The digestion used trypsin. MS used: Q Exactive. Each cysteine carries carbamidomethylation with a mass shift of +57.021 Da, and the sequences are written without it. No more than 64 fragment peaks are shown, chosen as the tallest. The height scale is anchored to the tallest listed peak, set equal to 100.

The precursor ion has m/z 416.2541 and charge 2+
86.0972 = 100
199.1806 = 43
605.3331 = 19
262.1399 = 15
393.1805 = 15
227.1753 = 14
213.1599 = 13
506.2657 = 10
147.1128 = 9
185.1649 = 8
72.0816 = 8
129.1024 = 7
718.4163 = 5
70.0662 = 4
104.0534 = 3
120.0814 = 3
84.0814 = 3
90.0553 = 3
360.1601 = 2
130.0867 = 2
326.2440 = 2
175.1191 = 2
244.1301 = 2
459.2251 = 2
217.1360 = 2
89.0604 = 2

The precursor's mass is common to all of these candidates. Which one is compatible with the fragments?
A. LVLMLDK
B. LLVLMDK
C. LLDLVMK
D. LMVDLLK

B (LLVLMDK). b and y ions matched in the spectrum: 6 for A, 8 for B, 4 for C and 3 for D.

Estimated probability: 99%
Annotated peaks: 86.0972 -> immonium L/I | 199.1806 -> a2 | 605.3331 -> y5 | 262.1399 -> y2 | 393.1805 -> y3 | 227.1753 -> b2 | 213.1599 -> internal LV | 506.2657 -> y4 | 147.1128 -> y1 | 185.1649 -> internal LV-28 | 72.0816 -> immonium V | 129.1024 -> y1-18 | 718.4163 -> y6 | 104.0534 -> immonium M | 84.0814 -> immonium K-17 | 360.1601 -> internal LMD | 130.0867 -> y1-17 | 326.2440 -> b3 | 244.1301 -> y2-18 | 459.2251 -> internal VLMD